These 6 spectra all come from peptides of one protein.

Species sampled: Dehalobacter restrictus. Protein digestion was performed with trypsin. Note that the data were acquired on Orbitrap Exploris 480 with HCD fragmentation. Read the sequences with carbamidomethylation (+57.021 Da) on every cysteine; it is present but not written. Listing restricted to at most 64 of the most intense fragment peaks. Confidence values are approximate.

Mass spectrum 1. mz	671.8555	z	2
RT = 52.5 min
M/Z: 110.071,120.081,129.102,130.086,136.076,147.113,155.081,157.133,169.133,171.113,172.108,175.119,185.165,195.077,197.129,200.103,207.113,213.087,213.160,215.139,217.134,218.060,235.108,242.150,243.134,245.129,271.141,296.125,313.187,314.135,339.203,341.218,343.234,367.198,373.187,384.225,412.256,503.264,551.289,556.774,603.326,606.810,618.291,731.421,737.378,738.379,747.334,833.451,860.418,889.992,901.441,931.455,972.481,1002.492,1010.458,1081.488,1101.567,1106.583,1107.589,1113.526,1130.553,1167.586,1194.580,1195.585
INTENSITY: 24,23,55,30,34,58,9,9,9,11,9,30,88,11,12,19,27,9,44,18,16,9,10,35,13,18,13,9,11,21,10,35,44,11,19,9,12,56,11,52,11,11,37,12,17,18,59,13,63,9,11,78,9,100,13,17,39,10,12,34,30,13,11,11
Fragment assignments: 129.10 y1-H2O; 130.09 y1-NH3; 147.11 y1; 169.13 int(PV-CO); 172.11 int(QA-CO); 185.17 a2; 197.13 int(PV); 200.10 int(QA); 213.16 b2; 215.14 int(LE-CO); 242.15 int(LQ); 243.13 int(LE); 271.14 int(QAA); 313.19 int(LQA); 341.22 b3; 343.23 y3; 384.23 int(LQAA); 412.26 b4; 503.26 y4; 556.77 y10-H2O^2; 618.29 y5; 747.33 y6; 860.42 y7; 931.46 y8; 1002.49 y9; 1113.53 y10-NH3; 1130.55 y10
Candidate: VLQAALEDCPVK
Estimated probability: 0.99

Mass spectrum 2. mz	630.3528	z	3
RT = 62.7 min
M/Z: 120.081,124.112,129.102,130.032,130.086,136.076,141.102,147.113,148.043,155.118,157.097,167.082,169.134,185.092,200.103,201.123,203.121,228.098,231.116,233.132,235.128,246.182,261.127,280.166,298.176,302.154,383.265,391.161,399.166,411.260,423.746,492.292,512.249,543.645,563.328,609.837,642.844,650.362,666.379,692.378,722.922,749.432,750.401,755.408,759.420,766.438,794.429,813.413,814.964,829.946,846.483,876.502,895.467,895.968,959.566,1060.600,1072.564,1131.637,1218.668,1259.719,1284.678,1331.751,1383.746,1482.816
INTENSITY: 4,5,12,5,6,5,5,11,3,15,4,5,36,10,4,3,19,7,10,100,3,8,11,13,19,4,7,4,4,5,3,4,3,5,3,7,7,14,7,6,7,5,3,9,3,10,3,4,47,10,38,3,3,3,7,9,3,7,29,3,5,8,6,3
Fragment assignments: 129.10 y1-H2O; 130.09 y1-NH3; 147.11 y1; 157.10 int(PS-CO); 167.08 int(PS-H2O); 185.09 int(PS); 201.12 int(SL); 233.13 a2; 246.18 y2; 261.13 b2; 280.17 int(IPS-H2O); 298.18 int(IPS); 411.26 int(IPSL); 543.65 y15^3; 609.84 y11^2; 666.38 y12^2; 722.92 y13^2; 766.44 y14^2; 814.96 y15^2; 1060.60 y9; 1131.64 y10; 1218.67 y11; 1331.75 y12
Candidate: M[+15.9949]IPSLISASTLREEVVK
Estimated probability: 0.99

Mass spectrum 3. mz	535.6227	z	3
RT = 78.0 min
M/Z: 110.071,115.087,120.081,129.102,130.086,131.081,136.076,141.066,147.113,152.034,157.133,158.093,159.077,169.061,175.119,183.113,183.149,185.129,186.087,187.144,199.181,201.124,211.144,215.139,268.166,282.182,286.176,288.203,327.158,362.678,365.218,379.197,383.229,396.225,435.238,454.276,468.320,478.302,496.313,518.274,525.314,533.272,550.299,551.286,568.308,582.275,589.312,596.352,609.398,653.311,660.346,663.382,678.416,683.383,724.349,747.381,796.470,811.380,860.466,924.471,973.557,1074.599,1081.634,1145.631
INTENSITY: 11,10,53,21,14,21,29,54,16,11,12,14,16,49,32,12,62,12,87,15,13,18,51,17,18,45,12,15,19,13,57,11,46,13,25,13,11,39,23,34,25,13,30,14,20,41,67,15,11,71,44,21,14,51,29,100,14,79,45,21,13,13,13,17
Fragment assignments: 158.09 a2; 169.06 b2-NH3; 175.12 y1; 186.09 b2; 268.17 int(LAT-H2O); 282.18 int(PLA); 286.18 int(LAT); 288.20 y2; 327.16 y5^2; 362.68 y6^2; 379.20 b4-NH3; 383.23 int(PLAT); 396.23 b4; 435.24 y3; 496.31 int(PLATI); 518.27 y4-CH4SO; 550.30 b6-H2O; 551.29 b6-NH3; 568.31 b6; 582.28 y4; 589.31 y5-CH4SO; 609.40 int(PLATIL); 653.31 y5; 660.35 y6-CH4SO; 663.38 b7-H2O; 724.35 y6; 747.38 y7-CH4SO; 811.38 y7; 860.47 y8-CH4SO; 924.47 y8; 1074.60 y10-CH4SO; 1145.63 y11-CH4SO
Candidate: ANPLATILSAAM[+15.9949]M[+15.9949]LR
Estimated probability: 0.99

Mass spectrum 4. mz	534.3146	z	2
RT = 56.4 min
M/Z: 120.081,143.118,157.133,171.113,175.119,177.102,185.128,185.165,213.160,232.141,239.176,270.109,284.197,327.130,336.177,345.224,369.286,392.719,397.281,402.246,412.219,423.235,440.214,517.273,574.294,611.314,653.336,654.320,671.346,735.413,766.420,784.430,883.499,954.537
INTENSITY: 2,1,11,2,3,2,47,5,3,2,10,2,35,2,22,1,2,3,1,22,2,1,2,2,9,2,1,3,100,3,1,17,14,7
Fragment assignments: 143.12 int(AV-CO); 157.13 a2; 171.11 int(AV); 175.12 y1; 185.13 b2; 185.17 int(VL-CO); 213.16 int(VL); 232.14 y2; 270.11 int(PGD); 284.20 b3; 327.13 int(PGDG); 336.18 y7^2; 345.22 y3; 369.29 a4; 392.72 y8^2; 397.28 b4; 402.25 y4; 440.21 int(PGDGI); 517.27 y5; 574.29 y6; 653.34 y7-H2O; 654.32 y7-NH3; 671.35 y7; 766.42 y8-H2O; 784.43 y8; 883.50 y9; 954.54 y10
Candidate: IAVLPGDGIGR
Estimated probability: 0.99

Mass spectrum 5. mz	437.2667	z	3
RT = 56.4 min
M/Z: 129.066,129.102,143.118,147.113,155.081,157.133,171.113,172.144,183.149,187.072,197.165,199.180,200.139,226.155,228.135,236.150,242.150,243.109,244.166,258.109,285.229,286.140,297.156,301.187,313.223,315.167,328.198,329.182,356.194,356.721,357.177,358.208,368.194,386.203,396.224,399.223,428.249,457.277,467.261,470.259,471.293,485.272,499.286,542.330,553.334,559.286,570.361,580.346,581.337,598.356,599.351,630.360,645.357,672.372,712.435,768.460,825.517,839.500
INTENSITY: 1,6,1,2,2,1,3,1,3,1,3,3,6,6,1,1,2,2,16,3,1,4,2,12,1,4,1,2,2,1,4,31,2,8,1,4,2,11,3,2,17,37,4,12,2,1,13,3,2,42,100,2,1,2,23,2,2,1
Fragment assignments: 129.07 int(GA); 129.10 y1-H2O; 143.12 int(AV-CO); 147.11 y1; 155.08 int(GP); 171.11 int(AV); 172.14 a2; 187.07 int(AD); 200.14 b2; 226.16 y2-H2O; 228.14 int(IGG); 236.15 y5^2; 242.15 int(LGA); 244.17 y2; 258.11 int(ADA); 286.14 int(DAV); 297.16 b3-H2O; 301.19 y3; 315.17 b3; 356.72 y8^2; 357.18 int(ADAV); 358.21 y4; 368.19 b4-H2O; 386.20 b4; 399.22 int(DAVL); 457.28 a5; 467.26 b5-H2O; 471.29 y5; 485.27 b5; 542.33 y6; 570.36 a6; 580.35 b6-H2O; 598.36 b6; 599.35 y7; 712.44 y8; 768.46 b8; 825.52 y9; 839.50 b9
Candidate: KADAVLLGAIGGPK
Estimated probability: 0.99

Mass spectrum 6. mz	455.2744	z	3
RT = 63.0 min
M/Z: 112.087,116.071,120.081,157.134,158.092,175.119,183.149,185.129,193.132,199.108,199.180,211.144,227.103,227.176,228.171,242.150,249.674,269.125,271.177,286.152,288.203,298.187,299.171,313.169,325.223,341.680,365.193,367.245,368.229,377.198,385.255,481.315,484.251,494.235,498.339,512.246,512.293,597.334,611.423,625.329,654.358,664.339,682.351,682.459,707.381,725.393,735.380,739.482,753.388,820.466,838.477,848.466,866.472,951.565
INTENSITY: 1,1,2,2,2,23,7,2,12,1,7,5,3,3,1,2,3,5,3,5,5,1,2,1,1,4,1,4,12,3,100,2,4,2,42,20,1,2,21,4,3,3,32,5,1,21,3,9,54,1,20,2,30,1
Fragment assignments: 112.09 R-NH3 immonium; 157.13 int(AL-CO); 158.09 y1-NH3; 175.12 y1; 183.15 int(LP-CO); 185.13 int(AL); 193.13 y3^2; 199.11 int(PE-CO); 199.18 int(LL-CO); 211.14 int(LP); 227.10 int(PE); 227.18 int(LL); 242.15 int(LGA); 249.67 y4^2; 269.13 b2-NH3; 271.18 y2-NH3; 286.15 b2; 288.20 y2; 313.17 b5^2; 341.68 b6^2; 365.19 b3-H2O; 367.25 y3-H2O; 368.23 y3-NH3; 377.20 b7^2; 385.26 y3; 481.32 y4-NH3; 484.25 a4; 494.24 b4-H2O; 498.34 y4; 512.25 b4; 597.33 a5; 611.42 y5; 625.33 b5; 654.36 a6; 664.34 b6-H2O; 682.35 b6; 682.46 y6; 725.39 a7; 735.38 b7-H2O; 739.48 y7; 753.39 b7; 838.48 a8; 848.47 b8-H2O; 866.47 b8
Candidate: ERPELGALLPIR
Estimated probability: 0.99

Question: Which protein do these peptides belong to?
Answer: 3-isopropylmalate dehydrogenase (leuB, A0A857DKW9).

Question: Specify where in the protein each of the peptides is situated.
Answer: IAVLPGDGIGR (4-14), VLQAALEDCPVK (23-34), KADAVLLGAIGGPK (64-77), ERPELGALLPIR (85-96), MIPSLISASTLREEVVK (110-126), ANPLATILSAAMMLR (288-302).

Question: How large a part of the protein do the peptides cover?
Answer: 81 of 352 residues (23%).